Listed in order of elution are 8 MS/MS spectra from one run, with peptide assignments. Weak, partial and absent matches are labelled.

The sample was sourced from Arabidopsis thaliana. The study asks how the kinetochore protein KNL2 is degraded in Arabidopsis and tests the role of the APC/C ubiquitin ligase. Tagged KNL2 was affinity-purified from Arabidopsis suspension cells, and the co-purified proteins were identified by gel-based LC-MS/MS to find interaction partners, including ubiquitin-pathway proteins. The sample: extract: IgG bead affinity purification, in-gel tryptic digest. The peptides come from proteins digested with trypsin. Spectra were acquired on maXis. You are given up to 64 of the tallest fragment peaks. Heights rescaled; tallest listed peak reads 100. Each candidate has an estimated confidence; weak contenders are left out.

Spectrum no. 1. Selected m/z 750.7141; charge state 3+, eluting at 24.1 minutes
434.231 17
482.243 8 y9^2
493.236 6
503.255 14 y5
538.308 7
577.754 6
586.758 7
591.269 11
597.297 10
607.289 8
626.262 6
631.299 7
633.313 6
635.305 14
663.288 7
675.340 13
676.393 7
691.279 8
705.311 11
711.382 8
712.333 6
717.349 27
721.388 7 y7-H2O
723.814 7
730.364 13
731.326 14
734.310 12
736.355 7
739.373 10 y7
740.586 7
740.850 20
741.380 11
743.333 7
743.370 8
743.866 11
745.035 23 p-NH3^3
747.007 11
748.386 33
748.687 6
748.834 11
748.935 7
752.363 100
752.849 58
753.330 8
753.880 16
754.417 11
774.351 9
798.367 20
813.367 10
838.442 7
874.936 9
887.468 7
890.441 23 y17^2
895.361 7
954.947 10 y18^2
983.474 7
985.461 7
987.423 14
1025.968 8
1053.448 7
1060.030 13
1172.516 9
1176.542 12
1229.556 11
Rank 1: KVNEPSIPTSAYHSHVPSSGR
Conf.: highly likely, 90%
Precursor error: +0.7 ppm | Order not shown by the fragments: K1-N3, P5-Y12, H13-S14, H15-V16, P17-R21

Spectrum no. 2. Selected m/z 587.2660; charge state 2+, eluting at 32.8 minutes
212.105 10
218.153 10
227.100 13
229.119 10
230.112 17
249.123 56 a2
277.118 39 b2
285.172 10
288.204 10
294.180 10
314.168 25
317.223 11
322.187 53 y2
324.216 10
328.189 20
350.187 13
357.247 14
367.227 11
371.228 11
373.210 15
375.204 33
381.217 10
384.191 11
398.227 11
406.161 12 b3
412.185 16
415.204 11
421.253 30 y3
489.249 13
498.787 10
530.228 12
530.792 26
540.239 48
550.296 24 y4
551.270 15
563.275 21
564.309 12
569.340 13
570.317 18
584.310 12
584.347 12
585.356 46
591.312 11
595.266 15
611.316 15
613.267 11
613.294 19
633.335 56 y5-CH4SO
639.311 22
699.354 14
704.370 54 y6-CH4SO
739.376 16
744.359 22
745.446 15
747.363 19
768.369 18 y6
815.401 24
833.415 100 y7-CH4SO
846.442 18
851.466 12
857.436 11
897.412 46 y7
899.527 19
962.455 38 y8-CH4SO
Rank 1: FEEAM(ox)EVFR
Conf.: almost certain, 99%
Precursor error: +0.2 ppm | Order not shown by the fragments: F1-E2, A4-M5, F8-R9

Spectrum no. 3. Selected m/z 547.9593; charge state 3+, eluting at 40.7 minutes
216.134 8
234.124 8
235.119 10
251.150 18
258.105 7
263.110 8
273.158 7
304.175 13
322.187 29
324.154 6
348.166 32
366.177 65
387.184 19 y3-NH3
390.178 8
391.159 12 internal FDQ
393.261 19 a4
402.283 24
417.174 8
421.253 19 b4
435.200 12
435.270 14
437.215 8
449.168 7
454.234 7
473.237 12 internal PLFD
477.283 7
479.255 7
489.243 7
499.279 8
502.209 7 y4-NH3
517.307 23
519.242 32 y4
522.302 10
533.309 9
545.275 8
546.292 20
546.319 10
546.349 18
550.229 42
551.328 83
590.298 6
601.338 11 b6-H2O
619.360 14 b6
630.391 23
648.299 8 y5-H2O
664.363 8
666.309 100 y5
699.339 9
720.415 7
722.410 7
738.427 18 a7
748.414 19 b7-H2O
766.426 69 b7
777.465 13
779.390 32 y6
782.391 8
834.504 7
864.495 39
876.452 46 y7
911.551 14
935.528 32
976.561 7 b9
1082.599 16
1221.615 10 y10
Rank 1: AVLHPTFPLFDQEK
Conf.: highly likely, 90%
Precursor error: -0.1 ppm | Order not shown by the fragments: A1-H4, P5-T6, D11-K14
Looks chimeric with: SLNNQFASFIDKVR [z=3] - y3 = 402.283 | y4 = 517.307 | y5 = 630.391 | y6 = 777.465 | y7 = 864.495 | y8 = 935.528 | y9 = 1082.599

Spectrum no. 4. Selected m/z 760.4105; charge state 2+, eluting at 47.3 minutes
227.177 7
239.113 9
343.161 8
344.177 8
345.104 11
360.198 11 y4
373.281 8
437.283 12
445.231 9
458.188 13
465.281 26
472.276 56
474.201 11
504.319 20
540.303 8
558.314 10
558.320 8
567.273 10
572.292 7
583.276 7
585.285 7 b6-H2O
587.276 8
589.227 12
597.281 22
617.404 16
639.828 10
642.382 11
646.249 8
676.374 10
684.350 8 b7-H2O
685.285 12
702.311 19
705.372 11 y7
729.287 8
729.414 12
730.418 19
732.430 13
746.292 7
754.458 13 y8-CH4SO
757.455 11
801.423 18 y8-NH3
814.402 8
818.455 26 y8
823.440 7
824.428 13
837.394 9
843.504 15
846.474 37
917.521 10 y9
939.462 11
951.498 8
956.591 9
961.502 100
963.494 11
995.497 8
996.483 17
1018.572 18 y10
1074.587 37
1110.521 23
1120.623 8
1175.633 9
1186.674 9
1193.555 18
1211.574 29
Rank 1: ASELTTVLM(ox)VVGAGR
Conf.: highly likely, 90%
Precursor error: -0.7 ppm | Order not shown by the fragments: A1-T5, M9-V11, G12-R15

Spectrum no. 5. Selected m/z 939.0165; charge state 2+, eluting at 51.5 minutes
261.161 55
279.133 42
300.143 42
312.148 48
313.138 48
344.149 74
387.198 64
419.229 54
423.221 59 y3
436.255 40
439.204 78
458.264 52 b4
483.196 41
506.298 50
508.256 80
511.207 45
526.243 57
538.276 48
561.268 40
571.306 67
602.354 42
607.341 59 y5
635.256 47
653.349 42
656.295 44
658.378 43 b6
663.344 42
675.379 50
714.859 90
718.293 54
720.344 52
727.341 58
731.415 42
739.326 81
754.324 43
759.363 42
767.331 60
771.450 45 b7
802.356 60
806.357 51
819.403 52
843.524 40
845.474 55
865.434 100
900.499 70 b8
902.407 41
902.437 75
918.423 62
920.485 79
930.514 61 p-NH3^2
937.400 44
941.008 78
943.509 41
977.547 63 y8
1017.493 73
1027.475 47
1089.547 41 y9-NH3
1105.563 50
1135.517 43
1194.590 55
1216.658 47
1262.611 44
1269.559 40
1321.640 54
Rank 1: KTLDSLLELQEALFEK
Conf.: highly likely, 90%
Precursor error: -0.5 ppm | Order not shown by the fragments: K1-D4, S5-L6, L9-E11, A12-L13, F14-K16

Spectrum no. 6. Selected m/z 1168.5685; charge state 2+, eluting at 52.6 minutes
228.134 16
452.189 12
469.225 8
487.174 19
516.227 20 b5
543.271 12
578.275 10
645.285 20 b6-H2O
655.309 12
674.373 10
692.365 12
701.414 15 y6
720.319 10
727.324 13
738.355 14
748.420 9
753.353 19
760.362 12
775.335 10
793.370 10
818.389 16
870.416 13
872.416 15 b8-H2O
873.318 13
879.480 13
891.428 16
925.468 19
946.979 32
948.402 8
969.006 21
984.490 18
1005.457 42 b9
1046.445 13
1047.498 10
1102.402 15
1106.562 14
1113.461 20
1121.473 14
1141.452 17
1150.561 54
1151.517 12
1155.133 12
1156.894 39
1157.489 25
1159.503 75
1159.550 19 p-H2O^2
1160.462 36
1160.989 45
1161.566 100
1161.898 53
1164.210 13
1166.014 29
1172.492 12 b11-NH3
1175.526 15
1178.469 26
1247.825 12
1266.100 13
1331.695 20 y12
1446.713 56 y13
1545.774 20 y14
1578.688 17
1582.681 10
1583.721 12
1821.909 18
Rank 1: EDSIAFQVDPSM(ox)DLALQELAK
Conf.: highly likely, 90%
Precursor error: -1.2 ppm | Order not shown by the fragments: E1-A5, F6-Q7, P10-A15, L16-K21

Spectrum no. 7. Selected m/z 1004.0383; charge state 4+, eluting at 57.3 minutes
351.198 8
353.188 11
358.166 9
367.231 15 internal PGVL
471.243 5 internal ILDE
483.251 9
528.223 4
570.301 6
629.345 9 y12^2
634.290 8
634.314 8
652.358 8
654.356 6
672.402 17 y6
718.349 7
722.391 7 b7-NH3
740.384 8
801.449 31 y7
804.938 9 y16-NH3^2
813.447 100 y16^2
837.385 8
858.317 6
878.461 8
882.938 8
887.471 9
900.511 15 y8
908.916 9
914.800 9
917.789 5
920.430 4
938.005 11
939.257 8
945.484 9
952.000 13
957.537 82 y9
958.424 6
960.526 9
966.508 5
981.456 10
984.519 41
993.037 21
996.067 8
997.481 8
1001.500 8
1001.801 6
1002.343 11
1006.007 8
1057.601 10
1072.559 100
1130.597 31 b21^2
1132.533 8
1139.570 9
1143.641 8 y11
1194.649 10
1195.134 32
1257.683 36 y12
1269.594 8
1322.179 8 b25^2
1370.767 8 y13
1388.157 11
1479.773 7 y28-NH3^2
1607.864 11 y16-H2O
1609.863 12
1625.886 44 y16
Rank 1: LMPGVLQIADGTHLILDETELQPGTLNSVGVENANLLK
Conf.: about even, 60%

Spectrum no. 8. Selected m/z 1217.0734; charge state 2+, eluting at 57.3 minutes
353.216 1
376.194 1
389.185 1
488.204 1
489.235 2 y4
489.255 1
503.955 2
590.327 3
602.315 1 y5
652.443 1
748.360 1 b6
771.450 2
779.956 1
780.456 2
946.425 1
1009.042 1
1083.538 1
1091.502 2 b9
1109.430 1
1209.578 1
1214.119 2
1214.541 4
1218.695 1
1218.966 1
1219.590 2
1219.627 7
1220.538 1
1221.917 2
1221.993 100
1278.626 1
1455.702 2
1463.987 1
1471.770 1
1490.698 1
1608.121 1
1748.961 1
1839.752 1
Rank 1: WVYEGIIDDPYGEFFIAENR
Conf.: about even, 60%